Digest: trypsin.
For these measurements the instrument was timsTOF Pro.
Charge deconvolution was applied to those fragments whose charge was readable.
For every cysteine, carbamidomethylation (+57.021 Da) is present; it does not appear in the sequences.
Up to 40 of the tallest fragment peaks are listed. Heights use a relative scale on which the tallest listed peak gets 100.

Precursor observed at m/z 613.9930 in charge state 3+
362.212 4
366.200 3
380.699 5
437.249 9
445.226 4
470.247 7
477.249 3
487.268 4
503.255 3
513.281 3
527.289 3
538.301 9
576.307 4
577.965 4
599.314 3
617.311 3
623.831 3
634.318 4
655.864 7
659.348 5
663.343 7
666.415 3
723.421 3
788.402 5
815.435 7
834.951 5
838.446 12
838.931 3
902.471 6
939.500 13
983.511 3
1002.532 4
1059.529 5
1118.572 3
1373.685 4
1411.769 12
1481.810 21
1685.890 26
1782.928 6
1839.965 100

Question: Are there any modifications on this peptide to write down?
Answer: Yes, this peptide has deamidation on N11.

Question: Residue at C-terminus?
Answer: It is lysine (K).

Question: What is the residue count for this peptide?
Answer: It has 17 residues.

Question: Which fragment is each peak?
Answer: 538.301 (y4) | 723.421 (y6 +GK) | 362.212 (y6(2+)) | 838.446 (y7 +N[Deamidated]) | 939.500 (y8 +T) | 470.247 (y8(2+)) | 1481.810 (y13) | 1685.890 (y15 +GF) | 1782.928 (y16 +P) | 659.348 (b7) | 788.402 (b8 +E) | 1002.532 (b10 +IT) | 834.951 (y15-NH3(2+)) | 838.931 (b16-NH3(2+)) | 1839.965 (p)

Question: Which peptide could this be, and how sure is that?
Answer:
#1 GPGFATKEITN[Deamidated]GKPFFK: secure, 99%